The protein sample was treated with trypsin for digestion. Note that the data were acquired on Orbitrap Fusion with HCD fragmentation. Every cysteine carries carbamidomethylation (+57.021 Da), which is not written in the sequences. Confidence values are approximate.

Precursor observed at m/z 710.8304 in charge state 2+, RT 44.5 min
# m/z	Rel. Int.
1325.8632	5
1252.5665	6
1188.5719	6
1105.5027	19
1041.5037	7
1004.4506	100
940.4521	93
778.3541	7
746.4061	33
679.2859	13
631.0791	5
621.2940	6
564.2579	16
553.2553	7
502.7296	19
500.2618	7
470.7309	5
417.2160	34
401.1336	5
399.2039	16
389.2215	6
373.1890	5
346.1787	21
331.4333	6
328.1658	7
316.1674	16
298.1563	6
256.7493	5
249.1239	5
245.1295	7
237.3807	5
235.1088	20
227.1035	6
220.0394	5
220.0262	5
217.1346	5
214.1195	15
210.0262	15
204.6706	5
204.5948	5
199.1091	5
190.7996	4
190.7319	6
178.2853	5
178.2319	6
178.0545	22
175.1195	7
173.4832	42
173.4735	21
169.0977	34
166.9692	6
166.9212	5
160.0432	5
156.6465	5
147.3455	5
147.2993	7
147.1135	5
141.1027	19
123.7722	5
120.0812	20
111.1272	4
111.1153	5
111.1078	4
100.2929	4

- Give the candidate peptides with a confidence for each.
  APFTPEVDGNM[Oxidation]AR, confident, 99%

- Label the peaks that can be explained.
  y9+ at 1004.4506 | y9-CH4SO+ at 940.4521 | b4+ at 417.2160 | b2+ at 169.0977 | int. PFT at 346.1787 | imm(F) at 120.0812 | y9++ at 502.7296 | a2+ at 141.1027 | y10+ at 1105.5027 | y5+ at 564.2579 | b3+ at 316.1674 | b4-H2O+ at 399.2039 | y6+ at 679.2859 | y10++ at 553.2553 | y1+ at 175.1195 | y7+ at 778.3541 | y5-CH4SO+ at 500.2618 | y10-CH4SO+ at 1041.5037 | int. PF at 245.1295 | int. PFT-H2O at 328.1658 | b3-H2O+ at 298.1563 | y11+ at 1252.5665 | y11-CH4SO+ at 1188.5719 | a4+ at 389.2215 | int. PE at 227.1035 | int. TP at 199.1091 | int. PF-CO at 217.1346 | y9-CH4SO++ at 470.7309 | int. FT at 249.1239